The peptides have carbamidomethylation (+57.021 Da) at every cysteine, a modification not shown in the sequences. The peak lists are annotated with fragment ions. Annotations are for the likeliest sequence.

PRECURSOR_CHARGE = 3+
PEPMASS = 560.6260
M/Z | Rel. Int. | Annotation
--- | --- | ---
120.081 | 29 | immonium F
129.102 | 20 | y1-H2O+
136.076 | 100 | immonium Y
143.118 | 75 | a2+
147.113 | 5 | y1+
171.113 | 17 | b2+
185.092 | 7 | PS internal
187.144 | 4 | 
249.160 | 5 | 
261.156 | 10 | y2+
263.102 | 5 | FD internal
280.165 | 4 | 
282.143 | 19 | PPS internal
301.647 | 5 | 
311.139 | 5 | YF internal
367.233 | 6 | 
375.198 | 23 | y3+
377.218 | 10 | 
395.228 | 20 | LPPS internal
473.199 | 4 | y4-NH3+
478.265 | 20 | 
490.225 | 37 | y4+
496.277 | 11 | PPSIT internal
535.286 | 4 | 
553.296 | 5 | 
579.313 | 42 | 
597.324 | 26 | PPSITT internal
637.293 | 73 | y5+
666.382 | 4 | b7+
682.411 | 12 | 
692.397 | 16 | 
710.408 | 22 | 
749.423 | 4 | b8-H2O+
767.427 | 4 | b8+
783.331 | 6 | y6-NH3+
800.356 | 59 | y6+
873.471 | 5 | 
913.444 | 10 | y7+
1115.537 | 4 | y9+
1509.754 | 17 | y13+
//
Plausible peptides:
1. GLPPSITTLYFDNNK - 0.99
PTMs: none; Formula: C77H118N18O24; Precursor error: -0.3 ppm; Backbone bonds with an ion: 10 of 14; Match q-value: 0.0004

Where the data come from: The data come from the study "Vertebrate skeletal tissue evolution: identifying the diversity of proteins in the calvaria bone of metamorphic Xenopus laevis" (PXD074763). The sample was obtained from Xenopus laevis. Conditions of this sample: material: calvaria bone (frontoparietal); time: stage NF60 (metamorphic tadpole). Digestion was done with trypsin. Spectra from Q Exactive HF-X. Peaks come from MaxQuant's processed lists, in which most multiply charged fragments are given as 1+.